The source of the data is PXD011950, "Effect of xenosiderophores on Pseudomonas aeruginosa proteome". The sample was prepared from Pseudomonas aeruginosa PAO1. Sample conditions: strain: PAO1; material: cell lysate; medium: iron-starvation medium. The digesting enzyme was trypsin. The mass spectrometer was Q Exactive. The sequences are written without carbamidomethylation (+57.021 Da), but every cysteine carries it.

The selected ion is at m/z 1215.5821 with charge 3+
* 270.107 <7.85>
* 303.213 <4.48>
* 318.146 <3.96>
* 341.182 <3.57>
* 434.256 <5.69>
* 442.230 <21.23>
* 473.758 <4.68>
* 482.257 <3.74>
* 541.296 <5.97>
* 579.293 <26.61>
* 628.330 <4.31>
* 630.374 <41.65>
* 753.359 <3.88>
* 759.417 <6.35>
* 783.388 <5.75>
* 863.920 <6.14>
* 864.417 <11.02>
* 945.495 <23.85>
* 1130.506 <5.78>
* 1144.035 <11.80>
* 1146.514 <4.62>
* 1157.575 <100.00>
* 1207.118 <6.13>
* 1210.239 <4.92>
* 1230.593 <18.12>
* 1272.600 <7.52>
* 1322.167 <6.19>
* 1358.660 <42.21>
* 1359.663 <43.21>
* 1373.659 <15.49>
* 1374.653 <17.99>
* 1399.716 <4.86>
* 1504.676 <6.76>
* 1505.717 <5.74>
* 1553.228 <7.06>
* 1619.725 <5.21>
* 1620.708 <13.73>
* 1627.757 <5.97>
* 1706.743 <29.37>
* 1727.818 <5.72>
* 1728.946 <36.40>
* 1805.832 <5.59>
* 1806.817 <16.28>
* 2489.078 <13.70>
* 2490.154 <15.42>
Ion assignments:
303.213,y2
434.256,y3
630.374,y5
759.417,y6
945.495,y7
1157.575,y9
579.293,y9^2
1272.600,y10
1373.659,y11
1504.676,y12
1619.725,y13
1706.743,y14
1805.832,y15
1144.035,y20^2
442.230,b4
541.296,b5
628.330,b6
1230.593,b11
1358.660,b12
1627.757,b15
863.920,b16^2
270.107,internal PGD
482.257,internal PGDVL
864.417,b16^2 isotope
1359.663,b12 isotope
1374.653,y11 isotope
Suggested sequence: VINDVSEMDKVQPGDVLVSDMTDPDWEPVMKR
Conf.: secure, 99%
Other possibilities: -
Modifications: none; Calculated mass: 3643.7208 Da; Precursor mass error: +1.0 ppm; Backbone bonds with an ion: 19 of 31; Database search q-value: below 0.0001; Source protein: Phosphoenolpyruvate synthase (ppsA, Q02KR1); Position in protein: 373-404; Protein's organism: Pseudomonas aeruginosa; Observed mass: 3643.724 Da; Order not shown by the fragments: V1-D4, E7-V11, P13-D15, P24-D25, P28-V29, K31-R32